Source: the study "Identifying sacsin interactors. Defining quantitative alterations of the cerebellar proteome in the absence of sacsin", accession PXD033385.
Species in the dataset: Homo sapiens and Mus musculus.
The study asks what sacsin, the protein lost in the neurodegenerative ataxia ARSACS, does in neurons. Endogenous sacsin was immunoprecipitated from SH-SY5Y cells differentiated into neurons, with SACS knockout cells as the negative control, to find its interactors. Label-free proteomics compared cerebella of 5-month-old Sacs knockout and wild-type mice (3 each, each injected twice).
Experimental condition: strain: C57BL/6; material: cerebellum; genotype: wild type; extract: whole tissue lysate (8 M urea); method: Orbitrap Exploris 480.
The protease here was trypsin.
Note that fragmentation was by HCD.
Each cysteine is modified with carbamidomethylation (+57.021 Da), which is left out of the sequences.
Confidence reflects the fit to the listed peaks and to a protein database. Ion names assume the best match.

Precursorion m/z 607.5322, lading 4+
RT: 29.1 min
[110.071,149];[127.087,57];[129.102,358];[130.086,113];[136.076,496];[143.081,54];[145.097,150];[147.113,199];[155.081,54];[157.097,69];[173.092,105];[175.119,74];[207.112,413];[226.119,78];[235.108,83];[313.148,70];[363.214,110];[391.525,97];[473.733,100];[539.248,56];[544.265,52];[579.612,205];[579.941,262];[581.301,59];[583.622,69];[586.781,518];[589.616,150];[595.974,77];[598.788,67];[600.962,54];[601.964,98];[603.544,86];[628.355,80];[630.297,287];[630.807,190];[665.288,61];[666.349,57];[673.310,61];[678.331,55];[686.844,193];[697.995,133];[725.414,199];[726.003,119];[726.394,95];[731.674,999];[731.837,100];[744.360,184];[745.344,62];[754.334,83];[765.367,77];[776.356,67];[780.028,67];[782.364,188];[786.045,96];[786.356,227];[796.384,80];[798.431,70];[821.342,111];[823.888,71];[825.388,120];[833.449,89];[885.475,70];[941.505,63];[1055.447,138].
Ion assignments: 175.119 y1 +R, 473.733 y7 2+, 586.781 y9 2+ +PE, 391.525 y9 3+, 630.297 y10 2+ +S, 686.844 y11 2+ +L, 744.360 y12 2+ +D, 697.995 y17 3+, 731.674 y18 3+ +T, 786.045 y19 3+ +Y, 235.108 b2 +AY, 678.331 b6, 825.388 b7 +F, 1055.447 b9 +DD, 673.310 y5-NH3, 207.112 a2, 136.076 immonium Y
First choice: AYTGREFDDLSPEQQRQACR
Confidence: very strong, 99%
Mods: only the fixed ones | Elemental formula: C100H155N33O36S | Precursor mass error: -1.5 ppm | Share of listed intensity explained: 45% | Cleavages seen: 11 of 19 | Stretches of unproven order: G4-E6, P12-E13, Q14-C19